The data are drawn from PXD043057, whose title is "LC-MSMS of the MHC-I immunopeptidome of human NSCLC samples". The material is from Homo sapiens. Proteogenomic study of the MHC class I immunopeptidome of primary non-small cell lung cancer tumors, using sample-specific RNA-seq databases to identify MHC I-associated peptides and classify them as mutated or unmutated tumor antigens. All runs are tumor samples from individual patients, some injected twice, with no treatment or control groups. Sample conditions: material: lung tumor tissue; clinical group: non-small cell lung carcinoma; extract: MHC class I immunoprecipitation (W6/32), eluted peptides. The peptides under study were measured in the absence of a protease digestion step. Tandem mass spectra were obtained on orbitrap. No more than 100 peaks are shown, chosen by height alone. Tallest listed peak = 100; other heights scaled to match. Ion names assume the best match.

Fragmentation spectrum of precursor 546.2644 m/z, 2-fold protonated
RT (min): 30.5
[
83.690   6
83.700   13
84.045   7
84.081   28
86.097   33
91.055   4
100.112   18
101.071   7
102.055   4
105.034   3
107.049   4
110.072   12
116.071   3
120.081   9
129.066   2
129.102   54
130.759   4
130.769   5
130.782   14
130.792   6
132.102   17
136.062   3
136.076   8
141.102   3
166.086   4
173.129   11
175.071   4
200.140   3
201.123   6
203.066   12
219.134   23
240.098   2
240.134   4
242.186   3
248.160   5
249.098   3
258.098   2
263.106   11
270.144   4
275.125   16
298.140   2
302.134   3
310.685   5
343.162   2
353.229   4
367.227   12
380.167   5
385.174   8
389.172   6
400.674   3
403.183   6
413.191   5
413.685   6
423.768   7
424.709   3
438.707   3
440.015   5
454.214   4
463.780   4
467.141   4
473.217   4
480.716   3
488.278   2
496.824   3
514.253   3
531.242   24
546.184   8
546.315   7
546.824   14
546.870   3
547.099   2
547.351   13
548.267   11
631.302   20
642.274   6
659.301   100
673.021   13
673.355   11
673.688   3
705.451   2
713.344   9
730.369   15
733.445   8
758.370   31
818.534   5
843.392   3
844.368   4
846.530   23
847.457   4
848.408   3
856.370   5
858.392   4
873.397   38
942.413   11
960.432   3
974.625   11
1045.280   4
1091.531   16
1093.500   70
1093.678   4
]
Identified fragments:
imm. Q-NH3	84.05
imm. L/I	86.10
imm. Q	101.07
imm. H	110.07
y1	132.10
y2-H2O	201.12
y2	219.13
b2	275.13
internal VDS	302.13
internal QVD	343.16
b3-H2O	385.17
b3	403.18
b8(2+)	480.72
b4	531.24
a5	631.30
b5-NH3	642.27
b5	659.30
b6	758.37
b7-NH3	856.37
b7	873.40
b8-H2O	942.41
b8	960.43
Matches:
* HHQQQVDSI, probability 0.99
PTMs: none | Chemical formula: C45H70N16O16 | Monoisotopic mass: 1090.5156 Da | Precursor error: -1.2 ppm | Share of listed intensity explained: 38% | Cleavages seen: 7 of 8 | Protein's organism: Homo sapiens | Neutral mass: 1090.514 Da | Residues whose order the peaks leave open: none